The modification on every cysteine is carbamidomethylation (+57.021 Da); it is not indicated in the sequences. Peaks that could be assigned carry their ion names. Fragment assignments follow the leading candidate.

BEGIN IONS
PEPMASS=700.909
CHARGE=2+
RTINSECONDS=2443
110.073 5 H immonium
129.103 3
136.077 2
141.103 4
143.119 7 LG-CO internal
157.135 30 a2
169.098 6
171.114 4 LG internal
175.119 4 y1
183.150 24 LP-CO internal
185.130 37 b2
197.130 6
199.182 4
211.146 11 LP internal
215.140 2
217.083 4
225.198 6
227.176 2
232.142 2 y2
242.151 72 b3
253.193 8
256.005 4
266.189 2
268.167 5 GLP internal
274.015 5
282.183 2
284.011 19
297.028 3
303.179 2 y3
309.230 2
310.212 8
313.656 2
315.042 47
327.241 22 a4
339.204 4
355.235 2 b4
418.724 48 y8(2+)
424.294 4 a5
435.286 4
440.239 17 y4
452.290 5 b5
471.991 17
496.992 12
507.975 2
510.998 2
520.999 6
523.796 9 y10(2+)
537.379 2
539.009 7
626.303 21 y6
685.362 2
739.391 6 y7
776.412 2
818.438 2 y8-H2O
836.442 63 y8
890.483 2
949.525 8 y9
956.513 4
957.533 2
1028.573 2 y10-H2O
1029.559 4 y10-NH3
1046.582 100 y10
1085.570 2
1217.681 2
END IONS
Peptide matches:
1. ALGLPLPLGEHAGR (confidence 0.99)
PTMs: none
Molecular formula: C63H105N19O17
Monoisotopic mass: 1399.7936 Da

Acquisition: The sample under study is from Homo sapiens. Fragment ions were generated by HCD.